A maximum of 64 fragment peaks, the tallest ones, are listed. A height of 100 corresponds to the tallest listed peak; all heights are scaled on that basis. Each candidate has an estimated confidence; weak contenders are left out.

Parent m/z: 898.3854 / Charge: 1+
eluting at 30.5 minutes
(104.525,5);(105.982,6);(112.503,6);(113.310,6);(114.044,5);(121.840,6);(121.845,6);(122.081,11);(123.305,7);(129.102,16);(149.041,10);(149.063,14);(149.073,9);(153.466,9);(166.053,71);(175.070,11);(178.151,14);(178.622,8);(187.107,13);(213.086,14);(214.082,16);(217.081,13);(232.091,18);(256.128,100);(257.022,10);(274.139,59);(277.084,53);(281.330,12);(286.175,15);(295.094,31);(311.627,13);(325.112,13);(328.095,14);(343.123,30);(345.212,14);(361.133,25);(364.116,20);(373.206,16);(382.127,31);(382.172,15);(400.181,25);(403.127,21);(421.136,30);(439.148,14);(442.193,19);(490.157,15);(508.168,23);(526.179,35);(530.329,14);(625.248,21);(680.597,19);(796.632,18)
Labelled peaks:
y1: 166.053
b2: 175.070
internal SGS-H2O: 214.082
internal SGS: 232.091
b3: 274.139
y2-H2O: 277.084
internal SVV: 286.175
y2: 295.094
a4: 345.212
internal SGSE: 361.133
y3-H2O: 364.116
b4: 373.206
y3: 382.127
y4-H2O: 421.136
y4: 439.148
y5-H2O: 508.168
y5: 526.179
y6: 625.248
Top candidate: SSVVSGSEM(+15.99)
P(correct): 0.99
Other possibilities: none
Mods: oxidation on M9 | Precursor mass error: +3.5 ppm | Explained intensity: 49% | Bonds covered: 7 of 8 | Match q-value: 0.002 | Protein match: Elongator complex protein 1 (ELP1, O95163)

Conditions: Conditions of this sample: organism: Homo sapiens infected with Mycobacterium bovis BCG; strain: THP-1; material: macrophage-like cells (PMA-differentiated); treatment: infection with BCG-GFP; extract: HLA class I-bound peptides (W6/32 immunoprecipitation); fraction: pooled odd HPLC fractions. There was no protease digestion in this experiment. MS used: Orbitrap Fusion Lumos.